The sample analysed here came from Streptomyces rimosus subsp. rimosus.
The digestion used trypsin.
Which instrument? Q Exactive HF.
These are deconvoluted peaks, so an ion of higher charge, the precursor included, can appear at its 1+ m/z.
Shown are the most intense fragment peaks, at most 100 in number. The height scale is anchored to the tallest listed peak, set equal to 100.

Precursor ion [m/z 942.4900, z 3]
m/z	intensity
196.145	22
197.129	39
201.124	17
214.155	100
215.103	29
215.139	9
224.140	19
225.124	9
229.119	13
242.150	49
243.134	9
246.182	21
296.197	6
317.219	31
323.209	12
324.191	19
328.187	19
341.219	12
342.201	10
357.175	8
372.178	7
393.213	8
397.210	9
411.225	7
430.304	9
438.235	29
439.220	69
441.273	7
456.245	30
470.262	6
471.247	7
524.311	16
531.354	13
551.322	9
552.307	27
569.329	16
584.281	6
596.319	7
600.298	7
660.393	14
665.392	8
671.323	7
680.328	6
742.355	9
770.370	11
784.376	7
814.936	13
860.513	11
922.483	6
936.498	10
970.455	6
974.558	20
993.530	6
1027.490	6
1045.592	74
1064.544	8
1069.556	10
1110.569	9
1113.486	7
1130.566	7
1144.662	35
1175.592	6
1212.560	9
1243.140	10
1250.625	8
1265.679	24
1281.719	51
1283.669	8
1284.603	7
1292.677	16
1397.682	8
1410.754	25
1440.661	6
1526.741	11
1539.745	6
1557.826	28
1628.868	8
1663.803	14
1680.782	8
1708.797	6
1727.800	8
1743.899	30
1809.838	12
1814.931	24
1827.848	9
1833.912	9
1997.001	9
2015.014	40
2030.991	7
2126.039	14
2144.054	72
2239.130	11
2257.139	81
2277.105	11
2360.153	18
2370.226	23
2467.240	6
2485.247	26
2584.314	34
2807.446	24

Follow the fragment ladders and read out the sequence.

From precursor m/z 942.4900 and charge 3+, the neutral mass comes to 2824.448 Da.

From the C-terminus, the y series, with water plus one proton (19.018) as its origin:
y2 246.182: +227.164 = possibly K + V
y3 317.219: +71.037 = A
y4 430.304: +113.085 = L/I
y5 531.354: +101.050 = T
y6 660.393: +129.039 = E
y8 860.513: +200.120 = possibly L/I + S, or T + V
y9 974.558: +114.045 = N
y10 1045.592: +71.034 = A
y11 1144.662: +99.070 = V
y12 1281.719: +137.057 = H
y13 1410.754: +129.035 = E
y14 1557.826: +147.072 = F
y15 1628.868: +71.042 = A
y16 1743.899: +115.031 = D
y17 1814.931: +71.032 = A
y19 2015.014: +200.083 = possibly A + E
y20 2144.054: +129.040 = E
y21 2257.139: +113.085 = L/I
y22 2370.226: +113.087 = L/I
y23 2485.247: +115.021 = D
y24 2584.314: +99.067 = V
What remains between the final y ion and the whole peptide (MH+)? 241.14 = possibly L/I + Q

For the b series, read from the N-terminus and start from a proton (1.007):
b2 242.150: +241.143 = possibly L/I + Q
b3 341.219: +99.069 = V
b4 456.245: +115.026 = D
b5 569.329: +113.084 = L/I

Reading, N- to C-terminus: <241.143>VDLLE<200.083>ADAFEHVAN<200.120>ETLA<227.164> (unresolved stretches are given as masses). Mass does not tell L from I, so L stands for either.

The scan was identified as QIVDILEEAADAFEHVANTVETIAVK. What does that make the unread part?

241.143 Da is QI, whose residues add up to 241.143.
200.083 Da is EA, whose residues add up to 200.080.
200.120 Da is TV, whose residues add up to 200.116.
227.164 Da is VK, whose residues add up to 227.163.
The peptide's calculated mass is 2824.449 Da.

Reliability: confident
Assignments:
| m/z | ion |
|---|---|
| 197.129 | internal-TI-H2O |
| 201.124 | internal-TV |
| 214.155 | a2 |
| 215.103 | internal-VD |
| 215.139 | internal-TI |
| 224.140 | b2-H2O |
| 225.124 | b2-NH3 |
| 229.119 | internal-DI |
| 242.150 | b2 |
| 243.134 | internal-LE |
| 246.182 | y2 |
| 317.219 | y3 |
| 323.209 | b3-H2O |
| 324.191 | b3-NH3 |
| 328.187 | internal-IVD |
| 341.219 | b3 |
| 342.201 | internal-DIL |
| 372.178 | internal-LEE |
| 430.304 | y4 |
| 438.235 | b4-H2O |
| 439.220 | b4-NH3 |
| 441.273 | internal-IVDI |
| 456.245 | b4 |
| 471.247 | internal-DILE |
| 531.354 | y5 |
| 551.322 | b5-H2O |
| 552.307 | b5-NH3 |
| 569.329 | b5 |
| 660.393 | y6 |
| 665.392 | b6-NH3 |
| 814.936 | y15++ |
| 860.513 | y8 |
| 922.483 | b8-H2O |
| 936.498 | precursor-H2O+++ |
| 974.558 | y9 |
| 993.530 | b9-H2O |
| 1045.592 | y10 |
| 1144.662 | y11 |
| 1243.140 | y23++ |
| 1250.625 | b12-H2O |
| 1281.719 | y12 |
| 1283.669 | y24-H2O++ |
| 1292.677 | y24++ |
| 1410.754 | y13 |
| 1526.741 | b14-H2O |
| 1557.826 | y14 |
| 1628.868 | y15 |
| 1663.803 | b15-H2O |
| 1743.899 | y16 |
| 1814.931 | y17 |
| 1833.912 | b17-H2O |
| 1997.001 | y19-H2O |
| 2015.014 | y19 |
| 2126.039 | y20-H2O |
| 2144.054 | y20 |
| 2239.130 | y21-H2O |
| 2257.139 | y21 |
| 2277.105 | b21-H2O |
| 2370.226 | y22 |
| 2467.240 | y23-H2O |
| 2485.247 | y23 |
| 2584.314 | y24 |